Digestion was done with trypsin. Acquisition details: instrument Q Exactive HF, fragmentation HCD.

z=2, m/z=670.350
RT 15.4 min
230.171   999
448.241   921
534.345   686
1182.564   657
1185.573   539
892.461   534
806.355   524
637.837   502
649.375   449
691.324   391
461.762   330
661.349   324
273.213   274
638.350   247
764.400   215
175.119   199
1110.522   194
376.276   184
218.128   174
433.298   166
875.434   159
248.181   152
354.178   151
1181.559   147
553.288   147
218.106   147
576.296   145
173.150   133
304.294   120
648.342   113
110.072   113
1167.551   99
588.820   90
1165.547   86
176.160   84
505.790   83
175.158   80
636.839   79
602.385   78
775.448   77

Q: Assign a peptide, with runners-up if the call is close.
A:
1. [TMT6plex]-W[Dioxidation]QDDTGK[TMT6plex]	90%

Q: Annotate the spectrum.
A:
ion	m/z
intact tag	230.171
y1	376.276
y2	433.298
b1	448.241
y3	534.345
b2	576.296
y4	649.375
precursor-H2O^2+	661.349
b3	691.324
y5	764.400
b4	806.355
y6-NH3	875.434
y6	892.461

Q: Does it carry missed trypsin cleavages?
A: It has none.

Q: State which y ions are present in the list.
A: y1, y2, y3, y4, y5 and y6.

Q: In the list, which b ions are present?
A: b1, b2, b3 and b4.

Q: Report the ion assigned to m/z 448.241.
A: Peak m/z 448.241 -> b1: the first residue (W), charge 1+.